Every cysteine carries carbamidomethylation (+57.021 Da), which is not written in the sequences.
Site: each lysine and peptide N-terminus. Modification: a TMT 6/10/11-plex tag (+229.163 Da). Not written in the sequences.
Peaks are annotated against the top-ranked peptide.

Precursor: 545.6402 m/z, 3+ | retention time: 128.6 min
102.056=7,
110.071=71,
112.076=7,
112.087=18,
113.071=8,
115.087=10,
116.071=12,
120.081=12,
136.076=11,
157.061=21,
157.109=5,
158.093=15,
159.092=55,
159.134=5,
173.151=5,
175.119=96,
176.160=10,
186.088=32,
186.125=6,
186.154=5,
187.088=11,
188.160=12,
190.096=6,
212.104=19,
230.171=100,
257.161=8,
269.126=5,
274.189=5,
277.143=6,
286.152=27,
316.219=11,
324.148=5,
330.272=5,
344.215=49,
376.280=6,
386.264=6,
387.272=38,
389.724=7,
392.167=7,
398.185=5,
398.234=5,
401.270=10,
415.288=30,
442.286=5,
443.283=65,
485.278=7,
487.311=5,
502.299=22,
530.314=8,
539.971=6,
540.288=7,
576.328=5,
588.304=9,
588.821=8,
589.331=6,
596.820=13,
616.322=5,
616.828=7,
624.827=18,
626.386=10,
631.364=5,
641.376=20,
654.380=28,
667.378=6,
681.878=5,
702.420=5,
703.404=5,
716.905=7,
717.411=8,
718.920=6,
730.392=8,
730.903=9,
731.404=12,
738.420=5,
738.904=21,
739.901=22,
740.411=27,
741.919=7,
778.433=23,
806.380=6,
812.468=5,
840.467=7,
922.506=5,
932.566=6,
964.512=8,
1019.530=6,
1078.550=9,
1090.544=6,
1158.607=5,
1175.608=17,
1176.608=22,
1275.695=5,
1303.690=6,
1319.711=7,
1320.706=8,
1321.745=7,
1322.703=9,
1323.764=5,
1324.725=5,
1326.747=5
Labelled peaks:
- y1 +R, 175.119
- y2 +V, 274.189
- y3 +L, 387.272
- y4 +D, 502.299
- y6^2 +HR, 398.234
- y9^2 +PNW, 596.820
- b1 +N, 344.215
- b2 +V, 443.283
- b4 +PN, 654.380
- b5 +W, 840.467
- b8^2 +HRD, 624.827
- b10^2 +LV, 730.903
- y1-18, 157.109
- y1-17, 158.093
- y2-17, 257.161
- y4-17, 485.278
- y5-17, 641.376
- y6-17, 778.433
- y6-17^2, 389.724
- y7-17, 964.512
- y8-17, 1078.550
- y9-17, 1175.608
- y9-17^2, 588.304
- a1, 316.219
- a2, 415.288
- a4, 626.386
- a5, 812.468
- precursor-17^3, 539.971
- internal-PN, 212.104
- internal-WH, 324.148
- internal-PNW, 398.185
- imm. H, 110.071
- imm. R-17, 112.087
- imm. W, 159.092
- intact tag, 230.171
- b10^2 M+1, 731.404
- y9-17 M+1, 1176.608
Peptide candidates:
#1 NVPNWHRDLVR, probability 0.99
Modifications: only the fixed ones | Molecular formula: C70[13C]4H116N23[15N]O18 | Intensity explained: 62% | Backbone bonds with an ion: 8 of 10

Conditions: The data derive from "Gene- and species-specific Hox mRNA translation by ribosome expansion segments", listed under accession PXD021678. Sampled organism(s): Mus musculus. The sample: strain: C3H/10T1/2; material: cell lysate; extract: 4xS1m aptamer RNA pulldown, RNase A eluate. Digestion was done with trypsin. Mass spectrometer: LTQ Orbitrap Elite. Fragmentation method: HCD.